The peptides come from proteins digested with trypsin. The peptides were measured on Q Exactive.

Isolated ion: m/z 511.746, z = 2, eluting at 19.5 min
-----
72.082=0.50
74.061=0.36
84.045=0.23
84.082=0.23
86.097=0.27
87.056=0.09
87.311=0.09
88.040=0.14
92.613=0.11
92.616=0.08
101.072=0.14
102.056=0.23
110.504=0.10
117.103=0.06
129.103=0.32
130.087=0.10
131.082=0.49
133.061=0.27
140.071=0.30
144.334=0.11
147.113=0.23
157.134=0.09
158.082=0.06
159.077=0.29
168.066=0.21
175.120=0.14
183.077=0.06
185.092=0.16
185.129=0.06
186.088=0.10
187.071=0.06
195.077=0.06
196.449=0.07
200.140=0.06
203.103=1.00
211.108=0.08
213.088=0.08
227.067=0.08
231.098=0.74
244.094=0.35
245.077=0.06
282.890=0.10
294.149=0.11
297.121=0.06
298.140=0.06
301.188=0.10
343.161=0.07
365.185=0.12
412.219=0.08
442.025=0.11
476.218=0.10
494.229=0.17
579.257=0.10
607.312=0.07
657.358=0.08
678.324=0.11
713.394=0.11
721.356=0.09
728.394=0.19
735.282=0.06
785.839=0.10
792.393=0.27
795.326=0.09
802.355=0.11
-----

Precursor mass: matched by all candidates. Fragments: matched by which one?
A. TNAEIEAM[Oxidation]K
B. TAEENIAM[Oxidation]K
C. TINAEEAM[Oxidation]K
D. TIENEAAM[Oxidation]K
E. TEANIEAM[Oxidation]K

E - TEANIEAM[Oxidation]K.

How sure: 99%
Fragment ions: y1 at 147.113; y2 at 294.149; y3 at 365.185; y4 at 494.229; y5 at 607.312; y6 at 721.356; y7 at 792.393; b2 at 231.098; y1-H2O at 129.103; y1-NH3 at 130.087; y3-CH4SO at 301.188; y4-H2O at 476.218; y6-CH4SO at 657.358; y7-CH4SO at 728.394; b2-H2O at 213.088; a1 at 74.061; a2 at 203.103; immonium E-H2O at 84.045; immonium K-NH3 at 84.082; immonium L/I at 86.097; immonium N at 87.056; immonium E at 102.056